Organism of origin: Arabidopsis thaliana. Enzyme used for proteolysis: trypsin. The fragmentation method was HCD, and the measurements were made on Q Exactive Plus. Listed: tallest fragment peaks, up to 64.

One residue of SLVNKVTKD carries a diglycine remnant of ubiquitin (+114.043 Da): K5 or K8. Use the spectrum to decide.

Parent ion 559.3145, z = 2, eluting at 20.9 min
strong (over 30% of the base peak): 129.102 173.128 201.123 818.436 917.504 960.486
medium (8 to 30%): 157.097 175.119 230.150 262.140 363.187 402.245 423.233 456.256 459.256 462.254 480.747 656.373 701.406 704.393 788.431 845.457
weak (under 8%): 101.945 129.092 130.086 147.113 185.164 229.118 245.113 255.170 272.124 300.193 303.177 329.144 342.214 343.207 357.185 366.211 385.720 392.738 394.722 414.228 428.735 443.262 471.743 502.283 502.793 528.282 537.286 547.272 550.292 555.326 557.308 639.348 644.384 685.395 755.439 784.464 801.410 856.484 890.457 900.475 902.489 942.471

There is a fit between y2 at 262.140, y3 at 363.187 and y4 at 462.254 and K5, and none between y2 at 262.140, y3 at 363.187 and y4 at 462.254 and K8. The peptide is SLVNK(gg)VTKD; the site is K5.

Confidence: secure, 99%
Peak annotations: [(262.140, "y2"), (363.187, "y3"), (462.254, "y4"), (704.393, "y5"), (818.436, "y6"), (917.504, "y7"), (459.256, "y7 2+"), (201.123, "b2"), (300.193, "b3"), (656.373, "b5"), (755.439, "b6"), (856.484, "b7"), (245.113, "y2-NH3"), (801.410, "y6-NH3"), (900.475, "y7-NH3"), (639.348, "b5-NH3"), (173.128, "a2"), (230.150, "int(TK)"), (342.214, "int(K(gg)V)"), (357.185, "int(NK(gg))"), (443.262, "int(K(gg)VT)"), (456.256, "int(VNK(gg))"), (555.326, "int(VNK(gg)V)"), (557.308, "int(NK(gg)VT)")]